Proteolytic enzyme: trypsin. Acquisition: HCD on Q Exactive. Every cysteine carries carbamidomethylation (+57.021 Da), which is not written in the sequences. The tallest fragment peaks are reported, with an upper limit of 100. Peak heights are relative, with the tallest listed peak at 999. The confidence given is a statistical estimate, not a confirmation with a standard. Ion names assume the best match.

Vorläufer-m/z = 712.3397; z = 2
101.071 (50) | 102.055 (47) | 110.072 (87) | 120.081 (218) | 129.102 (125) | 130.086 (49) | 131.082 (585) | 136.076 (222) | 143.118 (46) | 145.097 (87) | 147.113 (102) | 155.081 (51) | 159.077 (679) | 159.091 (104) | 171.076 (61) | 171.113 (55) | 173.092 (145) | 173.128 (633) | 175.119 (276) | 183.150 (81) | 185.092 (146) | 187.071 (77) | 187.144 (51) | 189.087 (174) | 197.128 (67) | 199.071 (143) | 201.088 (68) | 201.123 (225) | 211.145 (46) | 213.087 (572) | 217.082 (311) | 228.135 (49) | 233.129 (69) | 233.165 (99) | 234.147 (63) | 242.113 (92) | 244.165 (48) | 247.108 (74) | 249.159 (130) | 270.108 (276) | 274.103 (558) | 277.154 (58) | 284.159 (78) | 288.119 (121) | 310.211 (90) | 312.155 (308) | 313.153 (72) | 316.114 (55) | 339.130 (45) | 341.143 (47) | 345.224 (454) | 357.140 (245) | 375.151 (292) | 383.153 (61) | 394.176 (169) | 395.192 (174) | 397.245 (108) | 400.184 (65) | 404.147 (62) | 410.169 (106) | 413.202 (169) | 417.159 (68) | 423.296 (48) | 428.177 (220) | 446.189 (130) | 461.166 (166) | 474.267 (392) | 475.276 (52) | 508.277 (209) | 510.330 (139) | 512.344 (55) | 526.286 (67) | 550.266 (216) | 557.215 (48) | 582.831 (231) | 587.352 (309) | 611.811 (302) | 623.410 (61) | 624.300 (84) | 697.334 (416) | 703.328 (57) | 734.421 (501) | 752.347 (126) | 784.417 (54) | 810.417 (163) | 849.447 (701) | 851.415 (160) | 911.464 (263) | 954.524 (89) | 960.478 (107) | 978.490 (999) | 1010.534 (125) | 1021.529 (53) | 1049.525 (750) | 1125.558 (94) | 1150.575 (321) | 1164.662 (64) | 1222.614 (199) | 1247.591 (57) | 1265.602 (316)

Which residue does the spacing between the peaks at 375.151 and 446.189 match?
For a gap of 71.038, the match is alanine (A), with residue mass 71.037.

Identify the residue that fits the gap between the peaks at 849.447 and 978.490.
A difference of 129.043 is observed; it matches glutamate (E), residue mass 129.043.

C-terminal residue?
Residue: arginine (R).

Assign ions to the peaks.
175.119 is y1; 345.224 is y3; 474.267 is y4; 587.352 is y5; 734.421 is y6; 849.447 is y7; 978.490 is y8; 1049.525 is y9; 1150.575 is y10; 1265.602 is y11; 159.077 is b2; 274.103 is b3; 375.151 is b4; 446.189 is b5; 960.478 is y8-H2O; 1247.591 is y11-H2O; 624.300 is y11-H2O^2; 357.140 is b4-H2O; 428.177 is b5-H2O; 557.215 is b6-H2O; 131.082 is a2; 703.328 is p-H2O^2; 143.118 is int GL-CO; 145.097 is int TA-CO; 155.081 is int TA-H2O; 171.113 is int GL; 173.092 is int TA; 187.071 is int AD; 189.087 is int DT-CO; 199.071 is int DT-H2O; 201.088 is int AE; 217.082 is int DT; 270.108 is int ADT-H2O; 288.119 is int ADT; 316.114 is int AED; 417.159 is int DTAE; 102.055 is imm E; 120.081 is imm F

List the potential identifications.
SADTAEDFIEGLR (confidence 99%)
Looks chimeric with: TVPDVTIFGVCSK (2+), giving 147.113 is y1; 201.123 is b2; 234.147 is y2; 394.176 is y3; 413.202 is b4; 550.266 is y5; 697.334 is y6; 810.417 is y7; 911.464 is y8; 1010.534 is y9; 1125.558 is y10; 1222.614 is y11